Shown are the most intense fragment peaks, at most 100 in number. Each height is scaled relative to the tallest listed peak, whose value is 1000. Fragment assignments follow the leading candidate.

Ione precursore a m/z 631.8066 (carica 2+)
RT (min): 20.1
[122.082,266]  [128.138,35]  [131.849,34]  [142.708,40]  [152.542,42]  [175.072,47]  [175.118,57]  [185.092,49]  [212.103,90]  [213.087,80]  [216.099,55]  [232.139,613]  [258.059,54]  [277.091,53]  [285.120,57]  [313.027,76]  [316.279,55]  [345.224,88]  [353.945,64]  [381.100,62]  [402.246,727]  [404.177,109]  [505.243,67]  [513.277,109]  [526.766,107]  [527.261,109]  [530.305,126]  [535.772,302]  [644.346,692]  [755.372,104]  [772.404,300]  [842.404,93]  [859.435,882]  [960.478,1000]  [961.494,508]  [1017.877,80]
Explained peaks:
- 175.072: b2
- 175.118: y1
- 216.099: int SQ
- 232.139: y2
- 285.120: b3-H2O
- 345.224: y3
- 402.246: y4
- 404.177: b4
- 513.277: y5-NH3
- 530.305: y5
- 535.772: y10-H2O²⁺
- 644.346: y6
- 755.372: y7-NH3
- 772.404: y7
- 842.404: y8-NH3
- 859.435: y8
- 960.478: y9
Rank 1: SSQTSQNQGLGR, probability 99%
PTMs: none; Calculated monoisotopic mass: 1261.6011 Da; Mass error: -1.9 ppm; Matched intensity: 74%; Backbone bonds with an ion: 10 of 11; Protein match: DNA-directed RNA polymerase II subunit GRINL1A (POLR2M, P0CAP2); Residues: 123-134; Organism: Homo sapiens

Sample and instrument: The sample was obtained from Homo sapiens. Protein cleavage by trypsin. Acquired with HCD fragmentation.